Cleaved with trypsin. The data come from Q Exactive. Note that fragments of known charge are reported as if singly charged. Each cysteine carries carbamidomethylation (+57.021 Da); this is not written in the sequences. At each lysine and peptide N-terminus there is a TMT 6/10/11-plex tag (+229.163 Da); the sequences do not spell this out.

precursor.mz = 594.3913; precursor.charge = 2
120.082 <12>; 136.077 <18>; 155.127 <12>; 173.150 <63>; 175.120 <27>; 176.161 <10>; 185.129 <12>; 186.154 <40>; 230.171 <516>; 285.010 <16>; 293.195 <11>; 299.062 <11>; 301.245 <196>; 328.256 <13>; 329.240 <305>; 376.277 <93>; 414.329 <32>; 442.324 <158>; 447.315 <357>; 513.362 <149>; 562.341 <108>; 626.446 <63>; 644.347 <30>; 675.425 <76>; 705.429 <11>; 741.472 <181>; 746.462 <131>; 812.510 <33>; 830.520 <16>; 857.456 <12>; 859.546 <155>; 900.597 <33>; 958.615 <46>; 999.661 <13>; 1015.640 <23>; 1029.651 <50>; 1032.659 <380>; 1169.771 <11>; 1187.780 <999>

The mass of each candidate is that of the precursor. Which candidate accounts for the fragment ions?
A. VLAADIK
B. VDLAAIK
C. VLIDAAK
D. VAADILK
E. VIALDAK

Best fit: E

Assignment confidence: secure, 99%
Fragment assignments: y1+ 376.277, y2+ 447.315, y3+ 562.341, y4+ 675.425, y5+ 746.462, y6+ 859.546, b1+ 329.240, b2+ 442.324, b3+ 513.362, b4+ 626.446, b5+ 741.472, b6+ 812.510, a1+ 301.245, a2+ 414.329, precursor+ 1187.780, internal IA 185.129, tag ion 230.171